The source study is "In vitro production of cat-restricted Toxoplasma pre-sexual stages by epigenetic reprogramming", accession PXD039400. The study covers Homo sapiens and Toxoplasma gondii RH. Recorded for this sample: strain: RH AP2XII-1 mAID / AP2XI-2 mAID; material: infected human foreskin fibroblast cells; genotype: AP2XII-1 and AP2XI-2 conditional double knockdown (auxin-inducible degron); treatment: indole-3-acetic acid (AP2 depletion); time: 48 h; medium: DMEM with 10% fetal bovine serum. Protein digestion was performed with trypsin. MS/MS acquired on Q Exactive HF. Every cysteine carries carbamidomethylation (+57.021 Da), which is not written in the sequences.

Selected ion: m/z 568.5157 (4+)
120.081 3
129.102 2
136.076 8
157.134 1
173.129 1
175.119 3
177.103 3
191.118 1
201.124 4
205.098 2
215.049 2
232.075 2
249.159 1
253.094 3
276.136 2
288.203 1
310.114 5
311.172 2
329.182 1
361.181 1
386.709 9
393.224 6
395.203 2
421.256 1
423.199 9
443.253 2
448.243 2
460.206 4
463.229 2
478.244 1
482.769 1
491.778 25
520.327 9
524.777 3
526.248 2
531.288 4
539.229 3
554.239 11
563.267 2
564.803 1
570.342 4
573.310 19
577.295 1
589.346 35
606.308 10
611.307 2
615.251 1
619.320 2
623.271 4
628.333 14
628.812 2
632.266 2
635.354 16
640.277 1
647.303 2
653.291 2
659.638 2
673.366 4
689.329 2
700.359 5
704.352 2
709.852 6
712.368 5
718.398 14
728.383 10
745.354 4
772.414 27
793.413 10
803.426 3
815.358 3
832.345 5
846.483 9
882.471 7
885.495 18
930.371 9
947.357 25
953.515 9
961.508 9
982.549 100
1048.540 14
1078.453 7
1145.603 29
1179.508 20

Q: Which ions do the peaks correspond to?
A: y5+ at 589.35, b8+ at 947.36, y9+ at 1048.54, b5+ at 554.24, y10++ at 606.31, b4+ at 423.20, y8+ at 961.51, y7+ at 846.48, imm Y at 136.08, y3+ at 393.22, b3+ at 310.11, internal SDKE at 460.21, y9++ at 524.78, imm F at 120.08, y1+ at 175.12, b2+ at 253.09, a4+ at 395.20, a5+ at 526.25

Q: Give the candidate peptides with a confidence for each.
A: DHGLMYDDLYSDKEPVFAR
Certainty: very high
Another precursor seems to contribute: GFAFVTFDDHDSVDK (3+), giving b2+ at 205.10, b3+ at 276.14, y4+ at 448.24, y5+ at 563.27, y7+ at 815.36